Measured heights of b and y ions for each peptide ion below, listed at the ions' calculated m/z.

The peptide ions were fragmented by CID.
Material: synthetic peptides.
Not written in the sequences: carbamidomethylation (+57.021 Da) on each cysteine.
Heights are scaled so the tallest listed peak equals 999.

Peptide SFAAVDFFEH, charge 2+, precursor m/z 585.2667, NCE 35
235.108	340	b2
285.119	30	y2
306.145	360	b3
377.182	340	b4
397.179	30	y6^2
432.188	140	y3
432.698	30	y7^2
468.217	100	y8^2
476.250	410	b5
541.751	50	y9^2
579.256	70	y4
694.283	999	y5
738.346	80	b7
793.352	749	y6
864.389	519	y7
885.414	30	b8
935.426	809	y8
1014.457	20	b9

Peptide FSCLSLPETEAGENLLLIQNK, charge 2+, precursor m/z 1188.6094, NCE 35
389.214	30	y3
395.138	10	b3
502.298	90	y4
508.222	20	b4
595.254	20	b5
615.382	90	y5
708.339	100	b6
728.466	50	y6
834.944	20	y15^2
841.551	20	y7
891.486	20	y16^2
955.594	90	y8
1035.482	10	b9
1071.559	20	y19^2
1084.636	20	y9
1141.658	130	y10
1164.524	30	b10
1212.695	100	y11
1235.561	20	b11
1341.737	50	y12
1421.625	10	b13
1442.785	70	y13
1535.668	10	b14
1571.828	30	y14
1648.752	30	b15
1668.880	999	y15
1761.836	60	b16
1781.964	50	y16
1868.996	60	y17
1874.920	40	b17
1988.005	60	b18

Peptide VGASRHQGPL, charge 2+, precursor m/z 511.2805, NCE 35
228.134	30	b3
229.155	462	y2
286.176	328	y3
304.667	15	b6^2
315.166	15	b4
354.201	15	y6^2
368.696	239	b7^2
397.207	552	b8^2
397.717	194	y7^2
414.235	298	y4
433.236	701	y8^2
445.733	477	b9^2
461.746	745	y9^2
471.267	298	b5
551.294	75	y5
608.326	999	b6
707.395	89	y6
736.385	924	b7
793.406	597	b8
794.427	552	y7
865.464	45	y8
922.485	30	y9

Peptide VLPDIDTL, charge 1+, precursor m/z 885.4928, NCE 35
425.239	10	b4
538.324	80	b5
653.350	50	b6
673.340	999	y6
754.398	190	b7
786.424	10	y7

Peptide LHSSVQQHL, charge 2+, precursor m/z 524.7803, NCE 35
251.150	629	b2
269.161	70	y2
338.182	90	b3
397.219	20	y3
459.233	410	b8^2
468.238	500	y8^2
624.346	40	y5
652.341	30	b6
711.378	170	y6
780.400	150	b7
798.410	999	y7

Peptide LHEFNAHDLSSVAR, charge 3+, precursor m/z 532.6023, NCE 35
175.119	20	y1
246.156	10	y2
251.150	280	b2
345.224	20	y3
380.193	70	b3
425.204	90	b7^2
432.257	60	y4
442.733	100	y8^2
478.251	40	y9^2
482.717	320	b8^2
519.289	190	y5
535.273	10	y10^2
539.259	30	b9^2
582.775	20	b10^2
608.807	150	y11^2
626.291	20	b11^2
632.373	180	y6
641.304	10	b5
673.328	999	y12^2
675.826	20	b12^2
712.341	90	b6
741.858	50	y13^2
747.400	240	y7
884.458	40	y8

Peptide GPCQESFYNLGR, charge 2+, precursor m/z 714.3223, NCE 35
232.140	100	y2
315.112	137	b3
345.224	125	y3
385.203	25	y6^2
443.171	150	b4
459.267	350	y4
493.241	37	y8^2
557.270	50	y9^2
572.213	175	b5
622.331	537	y5
637.285	362	y10^2
659.245	137	b6
685.812	812	y11^2
769.399	362	y6
806.314	175	b7
856.431	999	y7
969.377	137	b8
985.474	649	y8
1083.420	25	b9
1113.532	400	y9
1196.504	100	b10
1253.526	100	b11
1273.563	112	y10

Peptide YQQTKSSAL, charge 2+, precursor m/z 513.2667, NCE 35
203.139	60	y2
292.129	589	b2
367.706	10	y7^2
377.203	50	y4
412.201	20	b7^2
420.188	120	b3
431.735	70	y8^2
447.719	300	b8^2
505.298	679	y5
521.235	50	b4
606.346	300	y6
649.330	50	b5
734.404	999	y7
736.362	30	b6
823.394	110	b7
894.432	130	b8